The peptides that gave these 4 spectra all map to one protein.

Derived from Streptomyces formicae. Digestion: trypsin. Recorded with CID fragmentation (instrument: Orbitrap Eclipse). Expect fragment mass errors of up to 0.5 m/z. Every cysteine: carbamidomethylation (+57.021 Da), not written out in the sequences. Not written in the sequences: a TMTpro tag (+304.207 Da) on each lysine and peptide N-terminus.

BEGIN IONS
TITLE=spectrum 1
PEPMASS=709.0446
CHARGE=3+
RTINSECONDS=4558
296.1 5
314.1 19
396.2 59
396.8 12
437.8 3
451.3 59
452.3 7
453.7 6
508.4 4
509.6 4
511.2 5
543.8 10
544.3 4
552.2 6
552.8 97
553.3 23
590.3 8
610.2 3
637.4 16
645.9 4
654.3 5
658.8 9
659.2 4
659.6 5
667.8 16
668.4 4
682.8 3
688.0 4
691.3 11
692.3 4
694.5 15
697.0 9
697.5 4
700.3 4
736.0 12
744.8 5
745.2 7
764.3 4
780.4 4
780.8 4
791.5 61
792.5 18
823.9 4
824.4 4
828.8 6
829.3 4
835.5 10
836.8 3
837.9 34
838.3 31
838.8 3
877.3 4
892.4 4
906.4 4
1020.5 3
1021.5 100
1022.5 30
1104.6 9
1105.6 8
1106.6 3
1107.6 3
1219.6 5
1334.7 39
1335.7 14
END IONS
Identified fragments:
451.3 → y1 +K
637.4 → y2 +W
694.5 → y3 +G
791.5 → y4 +P
396.2 → y4^2+
906.4 → y5 +D
453.7 → y5^2+
1104.6 → y7 +PT
552.8 → y7^2+
645.9 → y9^2+ +GE
590.3 → b2 +WV
691.3 → b3 +T
835.5 → b5 +GS
892.4 → b6 +G
1021.5 → b7 +E
511.2 → b7^2+
1219.6 → b9 +PT
610.2 → b9^2+
1334.7 → b10 +D
667.8 → b10^2+
744.8 → b12^2+ +PG
837.9 → b13^2+ +W
543.8 → y7-H2O^2+
658.8 → b10-H2O^2+
736.0 → b12-H2O^2+
452.3 → y1 13C
692.3 → b3 13C
792.5 → y4 13C
1022.5 → b7 13C
1105.6 → y7 13C
1335.7 → b10 13C
Top candidate: WVTGSGEPTDPGWK (99%)

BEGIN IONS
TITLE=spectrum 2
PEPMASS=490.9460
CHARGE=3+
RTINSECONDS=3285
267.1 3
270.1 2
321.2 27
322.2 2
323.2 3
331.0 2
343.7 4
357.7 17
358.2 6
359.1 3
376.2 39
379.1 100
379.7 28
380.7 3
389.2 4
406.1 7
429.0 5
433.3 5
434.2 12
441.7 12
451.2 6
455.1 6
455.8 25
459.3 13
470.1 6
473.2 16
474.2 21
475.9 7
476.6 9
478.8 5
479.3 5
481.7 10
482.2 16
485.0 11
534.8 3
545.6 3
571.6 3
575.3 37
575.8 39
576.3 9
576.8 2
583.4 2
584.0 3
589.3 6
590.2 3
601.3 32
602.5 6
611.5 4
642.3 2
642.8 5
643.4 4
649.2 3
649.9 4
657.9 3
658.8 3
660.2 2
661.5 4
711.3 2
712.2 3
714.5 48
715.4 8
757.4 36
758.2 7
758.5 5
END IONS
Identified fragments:
589.3 → y5
757.4 → y7 +PA
379.1 → y7^2+
376.2 → b1 +A
473.2 → b2 +P
601.3 → b4 +AG
714.5 → b5 +L
357.7 → b5^2+
441.7 → b7^2+ +PA
575.3 → b10-H2O^2+
485.0 → precursor-H2O^3+
590.2 → y5 13C
602.5 → b4 13C
715.4 → b5 13C
758.2 → y7 13C
Top candidate: APAGLPAGEVER (99%)

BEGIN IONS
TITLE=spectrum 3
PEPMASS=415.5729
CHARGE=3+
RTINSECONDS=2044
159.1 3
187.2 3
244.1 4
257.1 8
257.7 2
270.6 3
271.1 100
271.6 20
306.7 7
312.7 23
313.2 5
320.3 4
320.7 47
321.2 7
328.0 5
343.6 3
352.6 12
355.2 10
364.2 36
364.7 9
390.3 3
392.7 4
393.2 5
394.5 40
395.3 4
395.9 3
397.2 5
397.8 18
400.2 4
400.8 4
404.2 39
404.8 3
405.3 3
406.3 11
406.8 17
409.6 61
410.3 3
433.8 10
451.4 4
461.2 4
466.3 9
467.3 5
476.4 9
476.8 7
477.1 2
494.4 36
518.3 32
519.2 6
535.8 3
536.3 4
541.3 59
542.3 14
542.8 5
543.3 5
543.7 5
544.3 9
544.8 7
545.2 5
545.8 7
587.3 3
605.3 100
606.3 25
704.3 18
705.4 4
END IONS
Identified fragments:
390.3 → y3 +NTR
461.2 → y4 +A
518.3 → y5 +G
605.3 → y6 +S
704.3 → y7 +V
352.6 → y7^2+
404.2 → b1 +V
541.3 → b2 +H
271.1 → b2^2+
320.7 → b3^2+ +V
364.2 → b4^2+ +S
392.7 → b5^2+ +G
535.8 → b8^2+ +ANT
355.2 → b4-H2O^2+
476.4 → b7-H2O^2+
409.6 → precursor-H2O^3+
519.2 → y5 13C
542.3 → b2 13C
606.3 → y6 13C
705.4 → y7 13C
Top candidate: VHVSGANTR (99%)

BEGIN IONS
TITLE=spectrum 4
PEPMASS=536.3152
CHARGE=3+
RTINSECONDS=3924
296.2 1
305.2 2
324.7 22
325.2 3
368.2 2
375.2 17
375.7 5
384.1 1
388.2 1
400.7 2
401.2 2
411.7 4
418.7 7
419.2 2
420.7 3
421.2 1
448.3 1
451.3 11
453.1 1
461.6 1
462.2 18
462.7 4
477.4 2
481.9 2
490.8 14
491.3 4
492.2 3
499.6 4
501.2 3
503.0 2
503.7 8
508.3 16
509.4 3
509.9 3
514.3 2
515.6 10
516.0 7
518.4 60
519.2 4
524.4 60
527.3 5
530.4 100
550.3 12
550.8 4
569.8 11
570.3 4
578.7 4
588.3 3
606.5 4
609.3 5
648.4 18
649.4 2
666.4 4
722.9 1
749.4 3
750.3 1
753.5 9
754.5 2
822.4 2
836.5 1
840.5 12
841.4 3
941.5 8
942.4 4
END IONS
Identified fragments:
451.3 → y1 +K
508.3 → y2 +G
609.3 → y3 +T
666.4 → y4 +G
606.5 → b3 +TLS
753.5 → b4 +F
840.5 → b5 +S
941.5 → b6 +T
550.3 → b8^2+ +GT
648.4 → y4-H2O
749.4 → y5-H2O
375.2 → y5-H2O^2+
588.3 → b3-H2O
462.2 → b6-H2O^2+
490.8 → b7-H2O^2+
569.8 → b9-H2O^2+
530.4 → precursor-H2O^3+
509.4 → y2 13C
649.4 → y4-H2O 13C
750.3 → y5-H2O 13C
754.5 → b4 13C
841.4 → b5 13C
942.4 → b6 13C
Top candidate: TLSFSTGTGK (99%)

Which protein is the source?
non-specific serine/threonine protein kinase (KY5_1593, A0A291Q4G6).

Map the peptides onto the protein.
APAGLPAGEVER (49-60), VHVSGANTR (433-441), WVTGSGEPTDPGWK (473-486), TLSFSTGTGK (487-496).

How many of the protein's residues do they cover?
Of 567 residues, they cover 45 (8%).